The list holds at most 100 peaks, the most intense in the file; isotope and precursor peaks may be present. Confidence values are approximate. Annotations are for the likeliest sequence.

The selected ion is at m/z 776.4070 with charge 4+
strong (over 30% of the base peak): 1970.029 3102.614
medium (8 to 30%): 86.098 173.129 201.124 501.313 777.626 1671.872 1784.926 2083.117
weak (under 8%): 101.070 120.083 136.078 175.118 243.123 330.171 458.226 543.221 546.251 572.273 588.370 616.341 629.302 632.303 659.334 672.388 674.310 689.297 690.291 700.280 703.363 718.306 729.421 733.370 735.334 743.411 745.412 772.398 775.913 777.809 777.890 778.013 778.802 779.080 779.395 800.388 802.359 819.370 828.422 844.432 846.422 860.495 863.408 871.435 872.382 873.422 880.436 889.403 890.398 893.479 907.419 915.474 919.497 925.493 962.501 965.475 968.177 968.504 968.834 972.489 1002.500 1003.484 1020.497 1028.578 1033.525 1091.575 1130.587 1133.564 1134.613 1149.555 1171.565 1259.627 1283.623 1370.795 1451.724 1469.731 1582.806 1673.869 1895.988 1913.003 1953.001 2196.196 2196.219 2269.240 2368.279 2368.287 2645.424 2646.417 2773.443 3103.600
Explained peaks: {"175.118": "y1 +R", "501.313": "y4 +TPK", "616.341": "y5 +D", "729.421": "y6 +L", "1028.578": "y9 +EGL", "1370.795": "y12 +VSR", "743.411": "y13²⁺ +D", "1671.872": "y15 +GE", "1784.926": "y16 +L", "1913.003": "y17 +Q", "1970.029": "y18 +G", "2083.117": "y19 +L", "2196.196": "y20 +I", "2368.279": "y22 +TA", "2645.424": "y24 +NY", "2773.443": "y25 +Q", "1451.724": "y26²⁺ +E", "968.177": "y26³⁺", "201.124": "b2 +SL", "330.171": "b3 +E", "458.226": "b4 +Q", "572.273": "b5 +N", "735.334": "b6 +Y", "907.419": "b8 +TA", "1020.497": "b9 +I", "1133.564": "b10 +L", "1895.988": "y17-NH3", "1953.001": "y18-NH3", "718.306": "b6-NH3", "889.403": "b8-H2O", "1002.500": "b9-H2O", "1003.484": "b9-NH3", "173.129": "a2", "3102.614": "p", "86.098": "imm(L/I)", "101.070": "imm(Q)", "136.078": "imm(Y)", "890.398": "b8-H2O 13C", "968.504": "y26³⁺ 13C", "968.834": "y26³⁺ 13C2", "2646.417": "y24 13C", "3103.600": "p 13C"}
Candidate sequences:
* SLEQNYTAILGQLGEDVSREGLLDTPKR (99%)
Chemical formula: C133H220N38O47 | Calculated monoisotopic mass: 3101.5993 Da | Precursor mass error: -0.1 ppm | Matched intensity: 77% | Backbone bonds with an ion: 18 of 27 | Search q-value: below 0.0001 | Residues the ladder does not order: S1-L2, T7-A8, G14-E15, V17-R19, E20-L22, T25-K27

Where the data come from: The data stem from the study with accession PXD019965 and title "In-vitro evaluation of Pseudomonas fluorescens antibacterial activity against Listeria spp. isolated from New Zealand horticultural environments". Biological source: Pseudomonas fluorescens. The sample: material: cells; medium: BHI broth; time: 24 h growth; extract: whole-cell lysate, tryptic digest. Protease used: trypsin. Source instrument: TripleTOF 6600.